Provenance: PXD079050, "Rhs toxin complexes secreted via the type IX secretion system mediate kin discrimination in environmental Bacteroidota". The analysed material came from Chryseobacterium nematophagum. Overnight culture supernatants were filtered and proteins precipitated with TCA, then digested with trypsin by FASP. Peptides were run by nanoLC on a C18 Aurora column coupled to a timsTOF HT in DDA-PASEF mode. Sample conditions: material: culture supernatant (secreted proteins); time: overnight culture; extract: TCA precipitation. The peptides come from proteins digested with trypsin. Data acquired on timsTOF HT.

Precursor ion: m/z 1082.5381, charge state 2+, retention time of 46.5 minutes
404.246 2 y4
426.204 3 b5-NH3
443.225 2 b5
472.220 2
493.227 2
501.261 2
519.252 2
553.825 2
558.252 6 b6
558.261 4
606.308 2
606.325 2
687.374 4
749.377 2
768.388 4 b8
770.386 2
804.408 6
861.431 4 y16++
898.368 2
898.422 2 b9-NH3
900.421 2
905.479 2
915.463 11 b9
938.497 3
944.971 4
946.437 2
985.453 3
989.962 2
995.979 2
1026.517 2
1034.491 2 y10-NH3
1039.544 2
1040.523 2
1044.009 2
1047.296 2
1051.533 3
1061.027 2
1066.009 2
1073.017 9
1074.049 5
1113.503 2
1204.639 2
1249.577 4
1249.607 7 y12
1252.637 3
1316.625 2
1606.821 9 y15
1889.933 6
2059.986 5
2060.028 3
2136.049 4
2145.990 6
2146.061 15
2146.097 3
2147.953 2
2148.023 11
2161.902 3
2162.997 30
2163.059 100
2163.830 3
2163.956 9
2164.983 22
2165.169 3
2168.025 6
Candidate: NSAGIDPIFPTM(+15.99)GSNIELSGK [0.90]
Mods: oxidation on M12 | Molecular formula: C93H150N24O33S | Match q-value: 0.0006 | Organism: Chryseobacterium nematophagum | Observed mass: 2163.062 Da